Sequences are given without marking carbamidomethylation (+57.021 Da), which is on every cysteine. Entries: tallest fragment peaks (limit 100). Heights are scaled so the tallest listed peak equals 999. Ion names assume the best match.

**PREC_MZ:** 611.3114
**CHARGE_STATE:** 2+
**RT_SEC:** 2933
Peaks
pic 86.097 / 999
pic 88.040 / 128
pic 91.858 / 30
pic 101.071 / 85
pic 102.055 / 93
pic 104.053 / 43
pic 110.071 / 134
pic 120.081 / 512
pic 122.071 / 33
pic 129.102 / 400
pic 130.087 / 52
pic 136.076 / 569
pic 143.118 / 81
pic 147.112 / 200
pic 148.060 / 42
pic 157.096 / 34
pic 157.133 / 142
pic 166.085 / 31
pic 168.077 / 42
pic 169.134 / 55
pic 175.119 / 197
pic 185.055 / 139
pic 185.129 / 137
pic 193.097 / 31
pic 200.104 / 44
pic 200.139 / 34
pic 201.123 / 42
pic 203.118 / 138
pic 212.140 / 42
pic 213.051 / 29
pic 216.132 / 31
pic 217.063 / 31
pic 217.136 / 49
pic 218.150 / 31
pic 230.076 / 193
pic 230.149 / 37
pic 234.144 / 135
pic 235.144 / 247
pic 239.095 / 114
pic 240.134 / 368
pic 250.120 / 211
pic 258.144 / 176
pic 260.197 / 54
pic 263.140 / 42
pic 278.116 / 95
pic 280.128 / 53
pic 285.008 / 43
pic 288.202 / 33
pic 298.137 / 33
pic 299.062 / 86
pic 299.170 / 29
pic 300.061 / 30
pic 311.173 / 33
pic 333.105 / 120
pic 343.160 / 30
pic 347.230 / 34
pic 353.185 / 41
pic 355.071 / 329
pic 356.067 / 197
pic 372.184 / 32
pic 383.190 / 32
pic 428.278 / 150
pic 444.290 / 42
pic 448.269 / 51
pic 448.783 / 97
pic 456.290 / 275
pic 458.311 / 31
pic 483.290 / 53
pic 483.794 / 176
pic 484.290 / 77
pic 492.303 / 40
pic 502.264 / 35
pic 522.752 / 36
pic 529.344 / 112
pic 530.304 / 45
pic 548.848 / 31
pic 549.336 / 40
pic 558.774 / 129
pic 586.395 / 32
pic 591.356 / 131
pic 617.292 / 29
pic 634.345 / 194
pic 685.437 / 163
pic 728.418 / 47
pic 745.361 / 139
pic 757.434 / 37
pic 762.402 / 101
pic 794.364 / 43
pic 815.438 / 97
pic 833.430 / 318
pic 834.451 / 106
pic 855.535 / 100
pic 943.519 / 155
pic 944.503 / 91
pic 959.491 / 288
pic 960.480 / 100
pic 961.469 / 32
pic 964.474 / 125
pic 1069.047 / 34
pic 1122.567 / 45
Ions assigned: 147.11 is y1, 234.14 is y2, 347.23 is y3, 448.27 is y4, 634.35 is y6, 762.40 is y7, 833.43 is y8, 964.47 is y9, 258.14 is b3, 129.10 is y1-H2O, 130.09 is y1-NH3, 216.13 is y2-H2O, 745.36 is y7-NH3, 815.44 is y8-H2O, 240.13 is b3-H2O, 230.15 is a3, 86.10 is immonium L/I, 101.07 is immonium Q, 102.06 is immonium E, 104.05 is immonium M
Leading candidate: GSLMAQGETLSK, 0.99
Modifications: none | Molecular formula: C50H88N14O19S | Monoisotopic mass: 1220.6071 Da | Taxon: Saccharomyces cerevisiae | Neutral mass: 1220.608 Da

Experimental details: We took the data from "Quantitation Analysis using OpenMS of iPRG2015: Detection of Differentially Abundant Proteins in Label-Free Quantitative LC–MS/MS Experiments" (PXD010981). The sample under study is from Saccharomyces cerevisiae. Digest: trypsin. MS instrument: Q Exactive | fragmentation: HCD.